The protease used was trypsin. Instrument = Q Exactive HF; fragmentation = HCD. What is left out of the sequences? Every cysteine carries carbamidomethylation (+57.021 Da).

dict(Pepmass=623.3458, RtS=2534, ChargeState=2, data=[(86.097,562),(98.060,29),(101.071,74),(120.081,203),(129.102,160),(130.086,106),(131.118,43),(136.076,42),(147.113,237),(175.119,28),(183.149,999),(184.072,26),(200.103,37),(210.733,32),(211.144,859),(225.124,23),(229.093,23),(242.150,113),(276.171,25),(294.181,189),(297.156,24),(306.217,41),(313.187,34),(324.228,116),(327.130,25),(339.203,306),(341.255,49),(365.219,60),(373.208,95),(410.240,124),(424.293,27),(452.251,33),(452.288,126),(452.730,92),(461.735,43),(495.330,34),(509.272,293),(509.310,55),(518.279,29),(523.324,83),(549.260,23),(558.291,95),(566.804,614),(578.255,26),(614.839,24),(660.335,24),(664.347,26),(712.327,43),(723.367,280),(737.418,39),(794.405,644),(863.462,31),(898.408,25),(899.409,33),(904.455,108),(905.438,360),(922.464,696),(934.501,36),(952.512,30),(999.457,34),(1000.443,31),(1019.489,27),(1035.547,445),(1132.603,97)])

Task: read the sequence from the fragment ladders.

Precursor m/z = 623.3458, charge = 2+, neutral mass = 1244.677 Da.

From a start of water plus a proton (19.018), the y ions read from the C-terminal end:
y1 147.113: +128.095 = K
y2 294.181: +147.068 = F
y3 365.219: +71.038 = A
y4 452.251: +87.032 = S
y5 509.272: +57.021 = G
y7 723.367: +214.095 = a gap that could be D + V
y8 794.405: +71.038 = A
y9 922.464: +128.059 = Q
y10 1035.547: +113.083 = L/I
y11 1132.603: +97.056 = P
Gap from the last y ion to MH+: 113.08 = L/I

b-ion ladder, read starting at the N-terminus, from a single proton (1.007):
b2 211.144: +210.137 = a gap that could be L/I + P
b3 324.228: +113.084 = L/I
b4 452.288: +128.060 = Q
b5 523.324: +71.036 = A
b7 737.418: +214.094 = a gap that could be D + V
b(n) 952.512: +215.094 = a gap that could be N + T, or Q + S
From the final b ion to the whole peptide (MH+ minus water): 275.16 = a gap that could be F + K

Sequence with mass gaps: LPLQA[gap 214.094]GSAFK. Mass does not tell L from I, so L stands for either.

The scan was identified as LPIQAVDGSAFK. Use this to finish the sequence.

214.094 = VD (calculated 214.095)
Whole peptide: calculated 1244.676 Da, measured 1244.677.

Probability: 99%
Peak assignments: 86.097 (L/I immonium), 101.071 (Q immonium), 120.081 (F immonium), 129.102 (y1-H2O), 130.086 (y1-NH3), 147.113 (y1), 183.149 (a2), 200.103 (QA internal), 211.144 (b2), 242.150 (IQ internal), 276.171 (y2-H2O), 294.181 (y2), 306.217 (b3-H2O), 313.187 (IQA internal), 324.228 (b3), 339.203 (PIQ internal), 365.219 (y3), 410.240 (PIQA internal), 424.293 (a4), 452.251 (y4), 452.288 (b4), 452.730 (y9-H2O^2), 461.735 (y9^2), 495.330 (a5), 509.272 (y5), 509.310 (PIQAV internal), 518.279 (y10^2), 523.324 (b5), 558.291 (y11-NH3^2), 566.804 (y11^2), 723.367 (y7), 737.418 (b7), 794.405 (y8), 863.462 (b9-H2O), 904.455 (y9-H2O), 905.438 (y9-NH3), 922.464 (y9), 934.501 (b10-H2O), 952.512 (b10), 1035.547 (y10), 1132.603 (y11)